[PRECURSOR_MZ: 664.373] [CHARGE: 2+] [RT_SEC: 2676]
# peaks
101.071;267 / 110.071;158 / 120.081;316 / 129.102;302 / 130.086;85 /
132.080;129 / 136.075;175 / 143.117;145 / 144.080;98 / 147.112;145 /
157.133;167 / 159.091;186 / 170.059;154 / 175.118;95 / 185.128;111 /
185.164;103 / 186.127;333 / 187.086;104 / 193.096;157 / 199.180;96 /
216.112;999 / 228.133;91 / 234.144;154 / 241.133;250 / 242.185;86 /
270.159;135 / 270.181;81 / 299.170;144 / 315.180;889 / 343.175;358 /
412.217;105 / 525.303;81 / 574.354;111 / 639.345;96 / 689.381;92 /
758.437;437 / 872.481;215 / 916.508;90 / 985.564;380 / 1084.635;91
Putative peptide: [Carbamidomethyl]-WVINPSGGLISK
Conf.: 75%
Observed mass: 1326.731 Da
Annotated peaks: y1-H2O (129.102), y1-NH3 (130.086), y1 (147.112), immonium W (159.091), a1 (216.112), int IN (228.133), y2 (234.144), a2 (315.180), b2 (343.175), int INPS (412.217), int PSGGLI (525.303), y6 (574.354), y8 (758.437), y9 (872.481), y10 (985.564), y11 (1084.635)

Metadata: Recorded for this sample: genotype: wild type; material: liver. The proteins underwent trypsin digestion. Ions fragmented via HCD.